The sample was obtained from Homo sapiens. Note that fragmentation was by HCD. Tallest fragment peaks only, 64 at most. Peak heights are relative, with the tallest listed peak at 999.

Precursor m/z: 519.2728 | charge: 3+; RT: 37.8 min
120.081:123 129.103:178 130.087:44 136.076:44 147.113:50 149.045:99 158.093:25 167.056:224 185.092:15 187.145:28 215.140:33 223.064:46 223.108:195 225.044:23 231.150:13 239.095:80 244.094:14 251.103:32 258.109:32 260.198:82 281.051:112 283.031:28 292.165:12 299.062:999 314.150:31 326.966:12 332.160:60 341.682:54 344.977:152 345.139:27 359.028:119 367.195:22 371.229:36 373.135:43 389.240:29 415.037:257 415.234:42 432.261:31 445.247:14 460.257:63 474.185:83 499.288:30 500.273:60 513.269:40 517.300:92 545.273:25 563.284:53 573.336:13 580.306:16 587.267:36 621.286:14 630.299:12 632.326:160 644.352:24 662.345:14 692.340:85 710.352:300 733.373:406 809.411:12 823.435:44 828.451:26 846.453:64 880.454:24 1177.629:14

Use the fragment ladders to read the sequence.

The precursor appears at m/z 519.2728 with charge 3+; its neutral mass is 1554.797 Da.

y ions, from the C-terminus, starting at water plus a proton (19.018):
y1 147.113: +128.095 = K
y2 260.198: +113.085 = L/I
y3 389.240: +129.042 = E
y4 517.300: +128.060 = Q
y5 632.326: +115.026 = D
y6 733.373: +101.047 = T
y7 846.453: +113.080 = L/I
Step from the final y ion to the whole peptide (MH+): 709.35 = an unresolved gap

b ladder, read from the N-terminal end, beginning with a proton (1.007):
b2 251.103: +250.096 = a gap, perhaps S + Y
b 563.284: +312.181 = an unresolved gap
b 710.352: +147.068 = F
b 823.435: +113.083 = L/I

Combined: (250.096 Da)(312.181 Da)FLTDQELK. These steps give only the mass of each gap. Any L could be I.

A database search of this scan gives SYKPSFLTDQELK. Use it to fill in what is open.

SY accounts for the 250.096 gap (calc. 250.095).
KPS accounts for the 312.181 gap (calc. 312.180).
Calculated mass 1554.793 Da; observed 1554.797 Da.

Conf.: confident, 99%
What each peak is: Imm-F (120.081) | y1-H2O (129.103) | y1-NH3 (130.087) | Imm-Y (136.076) | y1 (147.113) | int(PS) (185.092) | int(LT-CO) (187.145) | int(LT) (215.140) | a2 (223.108) | int(DQ) (244.094) | b2 (251.103) | int(QE) (258.109) | y2 (260.198) | int(YK) (292.165) | int(PSF-H2O) (314.150) | int(PSF) (332.160) | int(TDQ) (345.139) | y6++ (367.195) | y3-H2O (371.229) | int(DQE) (373.135) | y3 (389.240) | int(PSFL) (445.247) | int(KPSF) (460.257) | int(TDQE) (474.185) | y4-H2O (499.288) | y4-NH3 (500.273) | p-H2O+++ (513.269) | y4 (517.300) | b5-H2O (545.273) | b5 (563.284) | y10-H2O++ (580.306) | y5 (632.326) | y11-H2O++ (644.352) | b6-H2O (692.340) | b6 (710.352) | y6 (733.373) | b7 (823.435) | y7-H2O (828.451) | y7 (846.453)